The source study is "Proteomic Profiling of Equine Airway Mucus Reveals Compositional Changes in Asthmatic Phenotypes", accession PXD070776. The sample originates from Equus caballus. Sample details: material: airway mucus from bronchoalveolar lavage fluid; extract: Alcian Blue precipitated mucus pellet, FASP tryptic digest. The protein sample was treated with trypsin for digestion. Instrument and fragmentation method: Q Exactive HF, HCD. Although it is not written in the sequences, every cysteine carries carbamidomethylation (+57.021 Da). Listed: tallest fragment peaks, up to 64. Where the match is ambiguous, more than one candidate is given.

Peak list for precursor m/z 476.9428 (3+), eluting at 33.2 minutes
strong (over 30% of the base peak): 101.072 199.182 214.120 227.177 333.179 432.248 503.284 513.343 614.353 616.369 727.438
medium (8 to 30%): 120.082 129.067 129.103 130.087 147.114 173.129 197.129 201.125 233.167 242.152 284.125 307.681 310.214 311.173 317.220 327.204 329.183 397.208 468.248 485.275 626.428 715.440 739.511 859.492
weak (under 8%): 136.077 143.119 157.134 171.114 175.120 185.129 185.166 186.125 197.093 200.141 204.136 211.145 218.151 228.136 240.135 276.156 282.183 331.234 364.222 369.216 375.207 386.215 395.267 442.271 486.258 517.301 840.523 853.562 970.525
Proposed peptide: GALSLQGSVLAVGEK (prob. 0.99)
Modifications: none
Elemental formula: C62H109N17O21
Theoretical neutral mass: 1427.7984 Da
Precursor mass error: +5.7 ppm
Source protein: Pulmonary surfactant-associated protein A (SFTPA1, F7AUX9)
Protein positions: 140-154
Precursor neutral mass: 1427.807 Da
Cleavage: one end was not made by the enzyme
Order taken from the database: G1-A2, G7-S8
Peak labels: 147.114 is y1 +K, 276.156 is y2 +E, 333.179 is y3 +G, 432.248 is y4 +V, 503.284 is y5 +A, 616.369 is y6 +L, 715.440 is y7 +V, 859.492 is y9 +GS, 129.067 is b2 +GA, 242.152 is b3 +L, 329.183 is b4 +S, 442.271 is b5 +L, 129.103 is y1-18, 130.087 is y1-17, 485.275 is y5-18, 486.258 is y5-17, 970.525 is y10-17, 311.173 is b4-18, 101.072 is a2, 228.136 is internal-AVG